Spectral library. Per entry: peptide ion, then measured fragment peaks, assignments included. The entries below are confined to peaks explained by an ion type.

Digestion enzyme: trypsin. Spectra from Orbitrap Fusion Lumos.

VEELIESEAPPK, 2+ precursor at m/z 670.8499
129.102 15 y1-H2O
147.112 18 y1
201.123 41 a2
229.118 45 b2
244.165 19 y2
341.217 100 y3
358.161 42 b3
372.176 10 int. EEL
412.254 25 y4
628.326 10 y6
757.369 38 y7
870.453 46 y8
983.539 28 y9
1112.571 23 y10
ID confidence: firm, 99%

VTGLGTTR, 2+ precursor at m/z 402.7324
112.087 1 immonium R-NH3
131.081 2 int. TG-CO
143.118 5 int. GL-CO
158.092 4 y1-NH3
159.076 4 int. TG
171.113 2 int. GL
173.128 35 a2
175.119 24 y1
183.112 6 b2-H2O
201.123 13 b2
228.133 4 int. GLG
240.134 12 b3-H2O
258.144 1 b3
259.140 6 y2-NH3
274.162 1 y5^2
276.166 2 y2
344.194 1 y7-H2O^2
360.187 2 y3-NH3
377.214 3 y3
416.225 3 y4-H2O
417.208 4 y4-NH3
434.234 41 y4
530.293 2 y5-NH3
547.318 14 y5
586.333 3 y6-H2O
587.313 5 y6-NH3
604.340 100 y6
687.373 6 y7-H2O
705.388 59 y7
ID confidence: firm, 99%

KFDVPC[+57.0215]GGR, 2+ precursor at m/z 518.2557
101.107 4 a1
120.081 3 immonium F
175.119 3 y1
248.176 3 a2
258.091 3 int. PC[+57.0215]
258.160 4 b2-H2O
259.144 3 b2-NH3
263.101 2 int. FD
276.170 6 b2
289.161 2 y3
362.171 2 int. FDV
373.186 3 b3-H2O
374.170 6 b3-NH3
391.197 10 b3
432.164 1 y4-NH3
449.187 3 y4
462.270 10 a4
490.264 8 b4
509.249 1 precursor-H2O^2
529.218 11 y5-NH3
546.244 100 y5
645.312 53 y6
743.311 2 y7-NH3
760.339 70 y7
907.407 73 y8
1035.501 50 precursor
ID confidence: firm, 99%